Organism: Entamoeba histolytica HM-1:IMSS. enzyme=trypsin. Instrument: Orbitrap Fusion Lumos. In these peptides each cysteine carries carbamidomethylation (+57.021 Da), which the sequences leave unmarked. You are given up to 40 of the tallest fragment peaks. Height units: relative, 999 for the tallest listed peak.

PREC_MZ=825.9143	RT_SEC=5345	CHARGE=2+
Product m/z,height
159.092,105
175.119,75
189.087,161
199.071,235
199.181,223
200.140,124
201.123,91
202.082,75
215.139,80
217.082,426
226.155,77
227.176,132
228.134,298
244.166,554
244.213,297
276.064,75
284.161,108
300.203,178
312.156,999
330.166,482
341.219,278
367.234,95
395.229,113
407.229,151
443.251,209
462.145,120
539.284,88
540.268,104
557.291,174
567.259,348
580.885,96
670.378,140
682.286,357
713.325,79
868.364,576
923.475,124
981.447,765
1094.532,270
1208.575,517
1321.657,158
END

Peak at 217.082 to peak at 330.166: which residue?
The separation is 113.084, consistent with leucine or isoleucine (L/I) at residue mass 113.084.

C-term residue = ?
K, lysine.

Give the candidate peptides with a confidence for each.
DTLLNILWDCYPK
Posterior probability: 0.99

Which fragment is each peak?
b3-H2O	312.16
y7	981.45
y6	868.36
y2	244.17
y9	1208.58
b3	330.17
b2	217.08
y5	682.29
y4	567.26
int(LN)	228.13
int(LLN)	341.22
y8	1094.53
b2-H2O	199.07
int(LL-CO)	199.18
b4	443.25
b5	557.29
a2	189.09
y10	1321.66
y3	407.23
b6	670.38
int(LL)	227.18
int(LN-CO)	200.14
int(WDC)	462.15
imm. W	159.09
b5-NH3	540.27
b5-H2O	539.28
int(TL)	215.14
y2-H2O	226.16
int(DC)	276.06